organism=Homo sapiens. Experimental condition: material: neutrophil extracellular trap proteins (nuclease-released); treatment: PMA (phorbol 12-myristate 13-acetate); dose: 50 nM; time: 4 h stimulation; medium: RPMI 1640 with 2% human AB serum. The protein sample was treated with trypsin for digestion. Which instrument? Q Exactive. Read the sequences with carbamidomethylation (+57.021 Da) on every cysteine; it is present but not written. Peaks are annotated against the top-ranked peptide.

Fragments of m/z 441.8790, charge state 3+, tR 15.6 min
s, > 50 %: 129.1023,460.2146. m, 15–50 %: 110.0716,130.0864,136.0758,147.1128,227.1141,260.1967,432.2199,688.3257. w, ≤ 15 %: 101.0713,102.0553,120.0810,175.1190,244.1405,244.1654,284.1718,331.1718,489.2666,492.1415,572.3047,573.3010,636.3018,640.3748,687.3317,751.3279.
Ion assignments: {"102.0553": "immonium E", "129.1023": "y1-H2O", "130.0864": "y1-NH3", "147.1128": "y1", "227.1141": "b2-NH3", "244.1405": "b2", "260.1967": "y2", "331.1718": "b3", "432.2199": "a4", "460.2146": "b4", "489.2666": "y4", "492.1415": "int. DM[Oxidation]ND", "572.3047": "y5-CH4SO", "573.3010": "b5", "636.3018": "y5", "687.3317": "y6-CH4SO", "688.3257": "b6", "751.3279": "y6"}
Top hit: SRSEIDM[Oxidation]NDIK
Estimated confidence: 99%
Theoretical neutral mass: 1322.6136 Da
Share of listed intensity explained: 83%
Species: Homo sapiens
Peptide ends: one end was not made by the enzyme
Order not shown by the fragments: S1-R2, N8-D9